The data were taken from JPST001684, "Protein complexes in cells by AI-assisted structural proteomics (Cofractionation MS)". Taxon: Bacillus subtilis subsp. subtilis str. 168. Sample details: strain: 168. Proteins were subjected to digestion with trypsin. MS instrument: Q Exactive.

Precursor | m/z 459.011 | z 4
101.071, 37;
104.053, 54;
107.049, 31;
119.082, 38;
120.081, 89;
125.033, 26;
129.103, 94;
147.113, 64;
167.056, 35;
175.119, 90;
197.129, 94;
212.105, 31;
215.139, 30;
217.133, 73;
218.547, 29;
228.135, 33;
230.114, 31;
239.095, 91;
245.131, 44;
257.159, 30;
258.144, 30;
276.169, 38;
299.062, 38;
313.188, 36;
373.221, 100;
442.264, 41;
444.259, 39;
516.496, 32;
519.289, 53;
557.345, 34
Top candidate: INPESPNIQAIVIAPTR - very likely
Mods: none | Theoretical neutral mass: 1832.0156 Da | Matched intensity: 27% | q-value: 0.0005 | Organism: Bacillus subtilis | Order not fixed by the main ion series: I1-N2, P3-V12
Identified fragments: 175.119: y1, 276.169: y2, 373.221: y3, 444.259: y4, 557.345: y5, 228.135: b2, 313.188: internal IQA, 101.071: Q immonium